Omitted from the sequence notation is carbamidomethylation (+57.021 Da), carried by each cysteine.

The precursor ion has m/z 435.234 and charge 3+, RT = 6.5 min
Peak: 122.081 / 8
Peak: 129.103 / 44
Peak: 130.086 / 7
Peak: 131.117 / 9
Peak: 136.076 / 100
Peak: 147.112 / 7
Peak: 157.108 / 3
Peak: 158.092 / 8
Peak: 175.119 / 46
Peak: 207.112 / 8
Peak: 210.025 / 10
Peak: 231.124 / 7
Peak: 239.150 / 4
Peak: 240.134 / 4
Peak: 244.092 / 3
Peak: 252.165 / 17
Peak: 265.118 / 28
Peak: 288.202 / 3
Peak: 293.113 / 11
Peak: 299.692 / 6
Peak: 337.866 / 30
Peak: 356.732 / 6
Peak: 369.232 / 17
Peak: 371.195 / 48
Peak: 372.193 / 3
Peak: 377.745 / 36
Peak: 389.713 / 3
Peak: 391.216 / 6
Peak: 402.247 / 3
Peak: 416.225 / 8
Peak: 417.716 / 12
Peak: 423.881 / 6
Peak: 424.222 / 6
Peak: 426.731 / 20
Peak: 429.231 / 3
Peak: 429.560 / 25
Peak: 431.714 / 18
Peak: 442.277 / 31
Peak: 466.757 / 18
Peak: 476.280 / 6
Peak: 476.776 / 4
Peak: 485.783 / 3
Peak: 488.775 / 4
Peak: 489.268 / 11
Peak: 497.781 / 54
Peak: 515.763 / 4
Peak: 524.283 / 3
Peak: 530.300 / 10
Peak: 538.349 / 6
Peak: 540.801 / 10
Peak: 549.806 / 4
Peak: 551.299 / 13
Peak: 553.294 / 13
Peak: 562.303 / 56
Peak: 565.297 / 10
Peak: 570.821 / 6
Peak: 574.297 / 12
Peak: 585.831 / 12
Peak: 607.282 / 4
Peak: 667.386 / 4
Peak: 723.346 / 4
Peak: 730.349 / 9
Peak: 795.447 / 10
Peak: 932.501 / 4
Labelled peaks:
136.076 immonium Y
562.303 y9-NH3++
497.781 y8-NH3++
175.119 y1+
377.745 y6++
442.277 y4+
337.866 y8+++
265.118 a2+
429.560 precursor-NH3+++
431.714 b6++
369.232 y6-NH3++
293.113 b2+
565.297 b9++
158.092 y1-NH3+
299.692 y5++
570.821 y9++
515.763 b8++
157.108 y1-H2O+
429.231 precursor-H2O+++
Likeliest peptide: YEQERRPAVR - 0.99
PTMs: none | Calculated monoisotopic mass: 1302.6793 Da | Matched intensity: 54% | Backbone bonds with an ion: 7 of 9 | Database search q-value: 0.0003 | Protein's organism: Mus musculus | Measured neutral mass: 1302.680 Da | Order taken from the database: Q3-E4, P7-A8

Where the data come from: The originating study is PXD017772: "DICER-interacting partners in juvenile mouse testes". Organism: Mus musculus. Protease for the digest: trypsin. For these measurements the instrument was Q Exactive HF-X and fragmentation was done by HCD.